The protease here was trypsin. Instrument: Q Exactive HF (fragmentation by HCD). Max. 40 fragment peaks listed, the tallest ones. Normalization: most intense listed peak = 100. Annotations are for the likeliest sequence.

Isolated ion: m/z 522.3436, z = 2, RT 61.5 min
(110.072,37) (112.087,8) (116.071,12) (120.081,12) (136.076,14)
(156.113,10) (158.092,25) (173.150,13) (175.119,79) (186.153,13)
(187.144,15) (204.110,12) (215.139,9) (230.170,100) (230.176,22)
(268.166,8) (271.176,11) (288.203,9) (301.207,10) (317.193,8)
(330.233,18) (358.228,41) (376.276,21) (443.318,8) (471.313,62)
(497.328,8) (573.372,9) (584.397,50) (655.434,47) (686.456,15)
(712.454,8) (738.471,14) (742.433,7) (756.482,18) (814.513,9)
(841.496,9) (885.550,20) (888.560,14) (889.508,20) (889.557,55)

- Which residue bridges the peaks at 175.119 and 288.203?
  With a residue mass of 113.084, leucine or isoleucine (L/I) matches the gap of 113.084.

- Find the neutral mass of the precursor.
  It is 1042.673 Da, since (m/z − 1.00728) × 2 gives that value.

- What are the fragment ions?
  imm(R-NH3) (112.087), y1-NH3 (158.092), y1 (175.119), internal-TL-CO (187.144), internal-TL (215.139), cleaved tag (230.170), y2-NH3 (271.176), y2 (288.203), a1 (330.233), b1 (358.228), a2 (443.318), b2 (471.313), y5 (573.372), b3 (584.397), b4 (655.434), y6 (686.456), b5-H2O (738.471), b5 (756.482)

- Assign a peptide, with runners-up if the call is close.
  (+229.16)-QLLATLR (very high, 99%)

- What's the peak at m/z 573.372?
  You are looking at y5 at m/z 573.372, which corresponds to the last 5 residues (LATLR), charge 1+.